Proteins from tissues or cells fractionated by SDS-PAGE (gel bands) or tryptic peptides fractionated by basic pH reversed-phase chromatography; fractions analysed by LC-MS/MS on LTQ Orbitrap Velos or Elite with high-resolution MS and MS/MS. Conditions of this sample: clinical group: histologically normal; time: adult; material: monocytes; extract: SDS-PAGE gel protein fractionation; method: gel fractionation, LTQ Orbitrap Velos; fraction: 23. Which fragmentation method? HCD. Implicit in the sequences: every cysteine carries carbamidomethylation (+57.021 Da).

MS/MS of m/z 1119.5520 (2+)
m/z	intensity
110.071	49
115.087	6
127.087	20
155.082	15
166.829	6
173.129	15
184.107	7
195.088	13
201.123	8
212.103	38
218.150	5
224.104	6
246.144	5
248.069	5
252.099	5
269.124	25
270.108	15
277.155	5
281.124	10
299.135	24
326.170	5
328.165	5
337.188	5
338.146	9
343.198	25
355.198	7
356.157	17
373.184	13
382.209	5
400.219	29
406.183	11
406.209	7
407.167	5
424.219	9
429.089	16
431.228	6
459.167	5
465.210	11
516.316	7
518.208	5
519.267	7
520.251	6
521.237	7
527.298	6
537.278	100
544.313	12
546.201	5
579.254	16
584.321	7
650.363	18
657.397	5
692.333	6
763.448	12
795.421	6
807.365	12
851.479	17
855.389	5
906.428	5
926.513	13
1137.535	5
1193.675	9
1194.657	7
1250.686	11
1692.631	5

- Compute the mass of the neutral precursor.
  Computed: 2237.089 Da. Method: (m/z − 1.00728) × 2.

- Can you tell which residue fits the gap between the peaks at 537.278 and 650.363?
  Here the gap is 113.085, a match for leucine or isoleucine (L/I) with its residue mass of 113.084.

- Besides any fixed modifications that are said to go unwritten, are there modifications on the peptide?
  No modifications to list.

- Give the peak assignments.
  y2 +NL at 246.144; y3 +P at 343.198; y4 +G at 400.219; y5 +H at 537.278; y6 +I at 650.363; y7 +L at 763.448; y8 +Y at 926.513; y11 +PGL at 1193.675; y12 +G at 1250.686; b2 +SL at 201.123; b4 +GP at 355.198; y3-17 at 326.170; y4-18 at 382.209; y5-17 at 520.251; b4-18 at 337.188; a2 at 173.129; internal GP-28 at 127.087; internal GP at 155.082; internal PN-28 at 184.107; internal HG at 195.088; internal PN at 212.103; internal SC at 248.069; internal GPN at 269.124; internal LY at 277.155; internal PNS-18 at 281.124; internal PNS at 299.135; internal GPNS at 356.157; internal HGPN at 406.183; internal PGLY at 431.228; internal PNSC at 459.167; internal YLIH at 527.298; internal PGLYL at 544.313; internal PNSCS at 546.201; internal PGLYLI at 657.397; H immonium at 110.071

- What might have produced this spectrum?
  SLGPNSCSANGPGLYLIHGPNL - confident

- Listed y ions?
  y2, y3, y4, y5, y6, y7, y8, y11 and y12.

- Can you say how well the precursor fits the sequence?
  Theoretical m/z = 1119.5522, thus error = -0.2 ppm.

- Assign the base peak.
  The peak at m/z 537.278 comes from y5, that is, the last 5 residues (HGPNL), charge 1+.

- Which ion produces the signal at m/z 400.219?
  It is y4 at m/z 400.219: the last 4 residues (GPNL), charge 1+.